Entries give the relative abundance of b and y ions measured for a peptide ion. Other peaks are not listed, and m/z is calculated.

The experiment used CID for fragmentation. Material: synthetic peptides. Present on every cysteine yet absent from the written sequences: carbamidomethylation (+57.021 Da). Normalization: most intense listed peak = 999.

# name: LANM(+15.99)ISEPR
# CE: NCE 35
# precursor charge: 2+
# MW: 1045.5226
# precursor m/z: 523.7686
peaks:
peak 175.119 30 y1
peak 185.128 40 b2
peak 272.172 739 y2
peak 299.171 30 b3
peak 301.169 20 y5^2
peak 374.687 50 y6^2
peak 401.214 260 y3
peak 431.708 999 y7^2
peak 446.207 579 b4
peak 467.227 250 y8^2
peak 488.246 909 y4
peak 559.291 230 b5
peak 601.330 330 y5
peak 646.323 70 b6
peak 748.366 120 y6
peak 775.365 380 b7
peak 862.409 250 y7
peak 933.446 20 y8
//

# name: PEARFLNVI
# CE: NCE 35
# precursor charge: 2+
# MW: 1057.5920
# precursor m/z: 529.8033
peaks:
peak 227.103 30 b2
peak 227.624 10 b4^2
peak 231.170 50 y2
peak 298.140 10 b3
peak 345.213 20 y3
peak 357.700 30 b6^2
peak 414.722 639 b7^2
peak 454.241 60 b4
peak 464.256 999 b8^2
peak 601.309 20 b5
peak 714.393 150 b6
peak 761.467 10 y6
peak 828.436 230 b7
peak 832.504 70 y7
peak 927.505 90 b8
peak 961.547 20 y8
//

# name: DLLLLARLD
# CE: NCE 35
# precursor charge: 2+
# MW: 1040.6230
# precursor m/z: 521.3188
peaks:
peak 229.118 250 b2
peak 247.129 220 y2
peak 342.202 470 b3
peak 398.258 320 b7^2
peak 403.230 340 y3
peak 407.263 160 y7^2
peak 454.800 30 b8^2
peak 455.286 999 b4
peak 463.805 30 y8^2
peak 474.267 829 y4
peak 568.370 589 b5
peak 587.351 969 y5
peak 639.408 260 b6
peak 700.435 589 y6
peak 795.509 609 b7
peak 813.519 230 y7
peak 908.593 270 b8
//

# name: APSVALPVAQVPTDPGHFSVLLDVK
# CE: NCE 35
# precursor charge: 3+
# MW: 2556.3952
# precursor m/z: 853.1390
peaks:
peak 355.198 30 b4
peak 426.235 20 b5
peak 529.306 20 y9^2
peak 539.319 90 b6
peak 606.343 110 y11^2
peak 762.906 100 y14^2
peak 773.477 20 y7
peak 812.441 30 y15^2
peak 876.470 10 y16^2
peak 911.989 20 y17^2
peak 920.545 20 y8
peak 934.536 20 b10
peak 961.523 20 y18^2
peak 1010.049 999 y19^2
peak 1033.604 40 b11
peak 1042.562 10 b21^2
peak 1057.604 10 y9
peak 1066.591 220 y20^2
peak 1102.110 230 y21^2
peak 1151.644 40 y22^2
peak 1156.618 50 b23^2
peak 1195.160 80 y23^2
peak 1211.678 80 y11
peak 1346.731 30 b14
peak 1524.806 90 y14
//

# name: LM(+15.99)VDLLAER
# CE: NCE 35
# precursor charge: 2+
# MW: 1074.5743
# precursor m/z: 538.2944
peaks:
peak 175.119 20 y1
peak 261.127 240 b2
peak 304.162 60 y2
peak 360.195 110 b3
peak 375.199 160 y3
peak 475.222 70 b4
peak 481.752 130 y8^2
peak 488.283 160 y4
peak 588.306 70 b5
peak 601.367 110 y5
peak 701.390 90 b6
peak 716.394 360 y6
peak 772.427 30 b7
peak 815.462 999 y7
peak 901.470 20 b8
peak 962.498 20 y8
//

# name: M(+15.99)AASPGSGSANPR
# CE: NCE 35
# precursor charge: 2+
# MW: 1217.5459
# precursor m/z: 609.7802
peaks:
peak 219.080 160 b2
peak 272.172 90 y2
peak 290.117 100 b3
peak 377.149 270 b4
peak 386.215 50 y3
peak 421.709 70 y9^2
peak 457.252 20 y4
peak 465.225 50 y10^2
peak 500.744 20 y11^2
peak 544.284 20 y5
peak 601.305 480 y6
peak 688.337 30 y7
peak 745.359 40 y8
peak 833.346 30 b10
peak 842.411 999 y9
peak 929.444 460 y10
peak 947.389 80 b11
peak 1000.481 120 y11
//

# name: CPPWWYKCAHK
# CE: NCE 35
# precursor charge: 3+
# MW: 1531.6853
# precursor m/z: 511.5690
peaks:
peak 258.091 40 b2
peak 284.172 30 y2
peak 322.171 20 y5^2
peak 355.143 20 b3
peak 403.703 60 y6^2
peak 496.742 100 y7^2
peak 515.240 10 y4
peak 589.782 120 y8^2
peak 625.268 20 b9^2
peak 638.308 999 y9^2
peak 643.334 40 y5
peak 686.835 180 y10^2
peak 693.797 190 b10^2
peak 727.302 20 b5
peak 806.398 20 y6
peak 890.365 20 b6
peak 992.477 20 y7
//

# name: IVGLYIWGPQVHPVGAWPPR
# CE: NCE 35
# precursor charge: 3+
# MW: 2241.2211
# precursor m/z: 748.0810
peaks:
peak 270.181 30 b3
peak 369.224 20 y3
peak 383.265 40 b4
peak 508.775 20 y9^2
peak 546.329 120 b5
peak 558.309 20 y10^2
peak 626.341 10 y5
peak 659.413 180 b6
peak 670.865 170 y12^2
peak 682.380 30 b12^2
peak 683.362 20 y6
peak 699.375 819 y13^2
peak 730.906 30 b13^2
peak 792.415 999 y14^2
peak 844.470 10 b16^2
peak 845.492 160 b7
peak 848.957 559 y15^2
peak 879.484 40 y8
peak 902.513 70 b8
peak 930.489 719 y16^2
peak 987.031 10 y17^2
peak 999.566 20 b9
peak 1015.542 440 y18^2
peak 1016.542 130 y9
peak 1065.076 10 y19^2
//

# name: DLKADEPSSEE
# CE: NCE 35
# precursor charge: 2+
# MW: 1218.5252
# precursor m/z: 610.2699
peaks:
peak 229.118 30 b2
peak 277.103 30 y2
peak 357.213 40 b3
peak 364.135 40 y3
peak 428.250 50 b4
peak 451.167 20 y4
peak 472.222 70 b9^2
peak 496.214 20 y9^2
peak 536.743 110 b10^2
peak 543.277 200 b5
peak 548.220 999 y5
peak 552.756 40 y10^2
peak 672.320 889 b6
peak 677.262 130 y6
peak 769.373 50 b7
peak 792.289 70 y7
peak 856.405 90 b8
peak 863.326 180 y8
peak 943.437 140 b9
peak 991.421 140 y9
peak 1072.479 230 b10
//

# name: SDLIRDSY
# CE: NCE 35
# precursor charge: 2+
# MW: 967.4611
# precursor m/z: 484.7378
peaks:
peak 182.081 797 y1
peak 203.066 38 b2
peak 269.113 278 y2
peak 293.171 89 b5^2
peak 316.150 354 b3
peak 350.685 38 b6^2
peak 383.708 25 y6^2
peak 384.140 202 y3
peak 394.201 493 b7^2
peak 429.234 152 b4
peak 441.222 25 y7^2
peak 540.241 632 y4
peak 585.336 303 b5
peak 653.325 771 y5
peak 700.362 303 b6
peak 787.394 999 b7
//

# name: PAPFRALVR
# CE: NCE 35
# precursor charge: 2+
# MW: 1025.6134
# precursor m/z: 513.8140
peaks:
peak 169.097 118 b2
peak 175.119 365 y1
peak 266.150 11 b3
peak 274.187 43 y2
peak 377.224 21 b7^2
peak 381.243 21 y6^2
peak 387.271 54 y3
peak 413.218 43 b4
peak 426.758 32 b8^2
peak 429.769 999 y7^2
peak 458.309 236 y4
peak 465.288 269 y8^2
peak 569.319 97 b5
peak 614.410 32 y5
peak 640.357 43 b6
peak 753.441 118 b7
peak 761.478 21 y6
peak 852.509 817 b8
peak 858.531 86 y7
peak 929.568 11 y8
//

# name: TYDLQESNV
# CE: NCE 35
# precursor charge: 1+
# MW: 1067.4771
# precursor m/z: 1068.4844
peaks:
peak 380.145 240 b3
peak 448.204 50 y4
peak 493.229 140 b4
peak 576.262 390 y5
peak 621.288 539 b5
peak 689.346 290 y6
peak 750.330 989 b6
peak 804.373 240 y7
peak 837.362 599 b7
peak 951.405 999 b8
//